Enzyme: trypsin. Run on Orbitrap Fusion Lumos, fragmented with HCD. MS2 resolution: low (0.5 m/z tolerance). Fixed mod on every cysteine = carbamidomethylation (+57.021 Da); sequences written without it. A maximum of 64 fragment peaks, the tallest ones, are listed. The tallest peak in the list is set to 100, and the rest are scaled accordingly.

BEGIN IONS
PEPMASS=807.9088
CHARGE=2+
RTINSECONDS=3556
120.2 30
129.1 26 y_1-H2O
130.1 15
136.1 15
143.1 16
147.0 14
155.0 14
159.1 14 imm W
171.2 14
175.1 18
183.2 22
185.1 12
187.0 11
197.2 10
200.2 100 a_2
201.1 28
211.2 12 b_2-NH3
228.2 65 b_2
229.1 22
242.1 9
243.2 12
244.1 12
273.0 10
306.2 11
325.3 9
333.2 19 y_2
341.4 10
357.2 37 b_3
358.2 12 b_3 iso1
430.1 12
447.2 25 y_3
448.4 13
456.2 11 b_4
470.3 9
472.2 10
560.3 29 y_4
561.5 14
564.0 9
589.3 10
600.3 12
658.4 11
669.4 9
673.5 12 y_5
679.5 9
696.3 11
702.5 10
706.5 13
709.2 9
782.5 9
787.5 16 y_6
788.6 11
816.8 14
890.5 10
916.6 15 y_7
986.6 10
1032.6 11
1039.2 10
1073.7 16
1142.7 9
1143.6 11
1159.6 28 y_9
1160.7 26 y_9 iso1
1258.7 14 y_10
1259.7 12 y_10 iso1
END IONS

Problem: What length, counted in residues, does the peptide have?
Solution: Residues: 13.

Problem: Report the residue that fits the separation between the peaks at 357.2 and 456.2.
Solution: The spacing comes out at 99.0. That corresponds to valine (V), residue mass 99.1.

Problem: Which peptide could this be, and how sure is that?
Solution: NIEVNEENILNWK 99%

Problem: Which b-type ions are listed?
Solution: b2, b3 and b4.